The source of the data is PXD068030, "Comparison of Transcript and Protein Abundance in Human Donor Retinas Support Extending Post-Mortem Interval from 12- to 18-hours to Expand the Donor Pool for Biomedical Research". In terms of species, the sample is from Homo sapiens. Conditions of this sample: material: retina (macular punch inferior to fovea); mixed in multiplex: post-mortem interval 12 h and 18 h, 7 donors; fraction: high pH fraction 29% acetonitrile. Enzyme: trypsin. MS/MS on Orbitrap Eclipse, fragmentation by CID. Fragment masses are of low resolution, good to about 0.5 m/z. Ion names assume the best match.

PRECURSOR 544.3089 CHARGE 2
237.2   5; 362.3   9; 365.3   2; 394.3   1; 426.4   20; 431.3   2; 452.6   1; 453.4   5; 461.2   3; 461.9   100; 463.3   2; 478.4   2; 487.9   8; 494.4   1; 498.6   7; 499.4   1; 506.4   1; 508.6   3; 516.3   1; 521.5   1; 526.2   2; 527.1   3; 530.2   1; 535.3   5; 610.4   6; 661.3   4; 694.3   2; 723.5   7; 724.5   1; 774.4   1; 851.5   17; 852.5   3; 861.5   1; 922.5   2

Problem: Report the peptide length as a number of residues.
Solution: The peptide is 7 residues long.

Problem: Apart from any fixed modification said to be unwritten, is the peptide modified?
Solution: Yes. Present: a TMTpro tag on the N-terminus.

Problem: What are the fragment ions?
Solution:
  237.2 y2
  365.3 y3
  461.2 y4-NH3
  463.3 b2
  478.4 y4
  535.3 p-H2O^2+
  610.4 b3
  723.5 b4
  724.5 b4 13C
  851.5 b5
  852.5 b5 13C

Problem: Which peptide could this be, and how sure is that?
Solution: (+304.21)-SAFLQAF
Conf.: very high

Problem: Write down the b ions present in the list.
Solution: b2, b3, b4 and b5.

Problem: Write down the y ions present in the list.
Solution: y2, y3 and y4.